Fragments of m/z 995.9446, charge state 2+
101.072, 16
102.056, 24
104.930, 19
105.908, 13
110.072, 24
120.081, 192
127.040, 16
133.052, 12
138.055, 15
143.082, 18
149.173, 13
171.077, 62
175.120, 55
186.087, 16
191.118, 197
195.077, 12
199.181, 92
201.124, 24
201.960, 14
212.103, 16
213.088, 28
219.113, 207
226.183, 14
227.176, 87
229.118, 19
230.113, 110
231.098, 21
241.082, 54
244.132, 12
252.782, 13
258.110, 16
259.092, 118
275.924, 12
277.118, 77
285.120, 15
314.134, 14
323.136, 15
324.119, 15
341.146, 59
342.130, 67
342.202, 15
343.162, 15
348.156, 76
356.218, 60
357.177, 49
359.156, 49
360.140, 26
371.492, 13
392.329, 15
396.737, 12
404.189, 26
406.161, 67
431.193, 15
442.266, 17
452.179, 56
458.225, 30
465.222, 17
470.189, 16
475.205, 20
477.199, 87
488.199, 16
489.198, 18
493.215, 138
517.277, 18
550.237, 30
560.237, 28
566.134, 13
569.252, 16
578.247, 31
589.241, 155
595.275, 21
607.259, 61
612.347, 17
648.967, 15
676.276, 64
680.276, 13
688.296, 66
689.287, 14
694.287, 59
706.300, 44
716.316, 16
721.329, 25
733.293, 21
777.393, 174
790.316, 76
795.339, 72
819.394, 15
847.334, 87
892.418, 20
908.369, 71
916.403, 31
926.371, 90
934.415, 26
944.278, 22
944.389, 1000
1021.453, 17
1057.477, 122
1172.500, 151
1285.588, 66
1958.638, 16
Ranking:
1) AFEETQIDIPGGGSHGGSTM 99%
Modified residues: none | Calculated monoisotopic mass: 1989.8738 Da | Share of listed intensity explained: 72% | Bonds covered: 14 of 19 | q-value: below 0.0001 | Source protein: Plectin (PLEC, Q15149) | Position in protein: 3703-3722 | Taxon: Homo sapiens | Peptide ends: one end was not made by the enzyme | Order not shown by the fragments: A1-F2, G16-M20
Annotated peaks:
mz,ion
101.07,Q immonium
102.06,E immonium
110.07,H immonium
120.08,F immonium
191.12,a2
201.12,internal ID-CO
212.10,internal PGG
213.09,internal ET-H2O
219.11,b2
229.12,internal ID
230.11,internal TQ
231.10,internal ET
241.08,internal EE-H2O
259.09,internal EE
277.12,internal FE
341.15,internal ETQ-H2O
342.13,internal EET-H2O
342.20,internal IDI
348.16,b3
357.18,internal QID
359.16,internal ETQ
360.14,internal EET
406.16,internal FEE
452.18,y5
458.23,internal TQID
477.20,b4
488.20,internal EETQ
493.22,internal PGGGSH
560.24,b5-H2O
578.25,b5
589.24,y6
676.28,y7
688.30,b6-H2O
706.30,b6
733.29,y8
790.32,y9
819.39,b7
847.33,y10
916.40,b8-H2O
926.37,y11-H2O
934.42,b8
944.39,y11
1057.48,y12
1172.50,y13
1285.59,y14

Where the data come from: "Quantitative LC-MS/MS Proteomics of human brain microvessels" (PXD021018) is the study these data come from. The sample derives from Homo sapiens. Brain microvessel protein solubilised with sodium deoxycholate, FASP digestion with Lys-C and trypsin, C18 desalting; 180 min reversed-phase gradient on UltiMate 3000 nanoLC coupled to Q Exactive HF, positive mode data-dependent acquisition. Proteins were digested with trypsin. Peptides were fragmented with HCD and the spectra were recorded on Q Exactive HF.